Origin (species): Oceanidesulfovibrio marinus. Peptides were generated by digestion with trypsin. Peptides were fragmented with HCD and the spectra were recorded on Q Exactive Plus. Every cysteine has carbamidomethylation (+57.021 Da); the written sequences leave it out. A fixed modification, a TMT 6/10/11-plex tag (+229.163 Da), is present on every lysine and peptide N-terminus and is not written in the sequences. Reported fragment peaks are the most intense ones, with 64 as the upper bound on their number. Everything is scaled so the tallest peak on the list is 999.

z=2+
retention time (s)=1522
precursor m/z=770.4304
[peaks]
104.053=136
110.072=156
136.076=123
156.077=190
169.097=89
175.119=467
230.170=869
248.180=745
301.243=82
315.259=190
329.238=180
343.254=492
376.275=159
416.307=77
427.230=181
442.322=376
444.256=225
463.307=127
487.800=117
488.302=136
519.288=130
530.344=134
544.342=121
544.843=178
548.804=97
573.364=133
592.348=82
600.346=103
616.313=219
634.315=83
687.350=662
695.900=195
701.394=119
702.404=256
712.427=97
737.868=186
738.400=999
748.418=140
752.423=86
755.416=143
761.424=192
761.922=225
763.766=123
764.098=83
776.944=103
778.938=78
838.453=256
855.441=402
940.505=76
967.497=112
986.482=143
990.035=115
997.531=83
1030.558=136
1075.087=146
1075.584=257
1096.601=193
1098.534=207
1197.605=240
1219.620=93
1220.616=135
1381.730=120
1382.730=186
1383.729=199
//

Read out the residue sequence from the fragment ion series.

A precursor at m/z 770.4304 with charge 2+ means a neutral mass of 1538.846 Da.

Starting from water plus a proton (19.018), the y series reads from the C-terminus:
y1 175.119: +156.101 = R
y 444.256: +269.137 = residues left unassigned
y 600.346: +156.090 = maybe R, or G + V; order not shown
y 701.394: +101.048 = T
y 838.453: +137.059 = H
y 967.497: +129.044 = E
y 1098.534: +131.037 = M
y 1197.605: +99.071 = V
Between the last y ion and the whole peptide (MH+): 342.25 = L/I with the terminal +229.16

b ions, from the N-terminus, starting at a proton (1.007):
b1 343.254: +342.247 = L/I with the terminal +229.16
b2 442.322: +99.068 = V
b3 573.364: +131.042 = M
b4 702.404: +129.040 = E
b6 940.505: +238.101 = maybe H + T; order not shown
b7 997.531: +57.026 = G
b8 1096.601: +99.070 = V

Reading, N- to C-terminus: LVMEHTGV[gap 269.137]R (unresolved stretches are given as masses). L stands for leucine or isoleucine, which have the same mass.

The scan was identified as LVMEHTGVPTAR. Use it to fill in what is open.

269.137 Da is PTA, whose residues add up to 269.138.
Calculated mass 1538.844 Da; observed 1538.846 Da.

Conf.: very strong, 99%
Matched peaks:
imm M 104.053
imm H 110.072
y1 175.119
cleaved tag 230.170
a1 315.259
b1 343.254
y4-NH3 427.230
b2 442.322
y4 444.256
b8^2+ 548.804
b3 573.364
y6 600.346
y7 701.394
b4 702.404
prec-H2O^2+ 761.424
prec-NH3^2+ 761.922
y8 838.453
b6 940.505
y9 967.497
b7 997.531
b8 1096.601
y10 1098.534
y11 1197.605